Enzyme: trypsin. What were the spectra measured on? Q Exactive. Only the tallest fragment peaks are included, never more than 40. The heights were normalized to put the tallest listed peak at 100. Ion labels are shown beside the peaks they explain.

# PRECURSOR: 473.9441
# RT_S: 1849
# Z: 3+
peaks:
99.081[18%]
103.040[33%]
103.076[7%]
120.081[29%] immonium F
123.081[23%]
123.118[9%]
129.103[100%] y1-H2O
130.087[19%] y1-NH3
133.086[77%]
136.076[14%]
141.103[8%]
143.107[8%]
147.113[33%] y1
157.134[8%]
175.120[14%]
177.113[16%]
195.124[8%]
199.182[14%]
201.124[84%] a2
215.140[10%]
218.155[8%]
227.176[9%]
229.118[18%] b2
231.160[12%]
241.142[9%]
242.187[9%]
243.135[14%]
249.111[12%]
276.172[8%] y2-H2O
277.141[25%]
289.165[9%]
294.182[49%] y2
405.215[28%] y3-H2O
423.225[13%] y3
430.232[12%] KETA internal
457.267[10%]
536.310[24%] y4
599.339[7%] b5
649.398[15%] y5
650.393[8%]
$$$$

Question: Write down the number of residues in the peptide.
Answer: Residues: 12.

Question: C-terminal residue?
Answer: Lysine (K).

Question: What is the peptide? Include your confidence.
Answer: DLIKETALLEFK (99%)

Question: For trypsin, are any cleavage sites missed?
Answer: The enzyme failed to cut after K4, giving a count of 1.

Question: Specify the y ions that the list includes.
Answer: y1, y2, y3, y4 and y5.

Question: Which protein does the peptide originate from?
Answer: Protein translocase subunit SecD (secD, A0A0K2GGE0), residues 197 to 208.

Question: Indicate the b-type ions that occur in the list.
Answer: b2 and b5.